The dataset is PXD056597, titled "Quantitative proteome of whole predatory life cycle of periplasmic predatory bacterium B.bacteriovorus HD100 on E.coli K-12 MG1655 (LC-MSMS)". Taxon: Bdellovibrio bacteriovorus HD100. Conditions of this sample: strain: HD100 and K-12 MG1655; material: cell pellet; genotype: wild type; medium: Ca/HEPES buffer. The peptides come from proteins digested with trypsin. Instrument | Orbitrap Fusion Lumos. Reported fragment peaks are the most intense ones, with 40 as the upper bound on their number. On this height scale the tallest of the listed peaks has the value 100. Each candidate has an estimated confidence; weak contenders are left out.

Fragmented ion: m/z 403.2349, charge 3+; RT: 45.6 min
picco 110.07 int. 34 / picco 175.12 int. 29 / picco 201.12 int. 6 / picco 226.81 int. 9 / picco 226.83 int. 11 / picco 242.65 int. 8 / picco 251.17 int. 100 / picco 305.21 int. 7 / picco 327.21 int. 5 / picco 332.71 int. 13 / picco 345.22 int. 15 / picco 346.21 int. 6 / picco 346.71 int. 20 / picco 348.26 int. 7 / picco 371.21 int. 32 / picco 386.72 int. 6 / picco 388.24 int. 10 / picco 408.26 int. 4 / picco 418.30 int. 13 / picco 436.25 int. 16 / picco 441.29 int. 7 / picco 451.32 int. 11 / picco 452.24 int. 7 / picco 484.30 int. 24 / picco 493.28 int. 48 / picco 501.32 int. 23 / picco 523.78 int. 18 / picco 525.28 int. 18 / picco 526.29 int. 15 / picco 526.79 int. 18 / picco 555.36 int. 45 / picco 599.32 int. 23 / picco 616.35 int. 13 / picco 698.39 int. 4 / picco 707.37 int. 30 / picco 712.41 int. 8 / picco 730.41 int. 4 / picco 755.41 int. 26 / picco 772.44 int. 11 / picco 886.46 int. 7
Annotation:
* 175.12 = y_1
* 242.65 = y_4-NH3++
* 251.17 = y_4++
* 305.21 = intact tag
* 327.21 = internal-LGR
* 371.21 = y_3-NH3
* 386.72 = y_7++
* 388.24 = y_3
* 408.26 = a_1
* 436.25 = b_1
* 484.30 = y_4-NH3
* 493.28 = b_2
* 501.32 = y_4
* 599.32 = y_5-NH3
* 616.35 = y_5
* 698.39 = y_6-NH3
* 707.37 = b_4
* 755.41 = y_7-NH3
* 772.44 = y_7
Peptide: [TMTpro]-MGVDLGRR (confident, 99%)
PTMs: a TMTpro tag on the N-terminus; Calculated mass: 1206.6828 Da; Precursor error: +0.1 ppm; Intensity explained: 59%; Neutral mass: 1206.683 Da; Order not shown by the fragments: G6-R7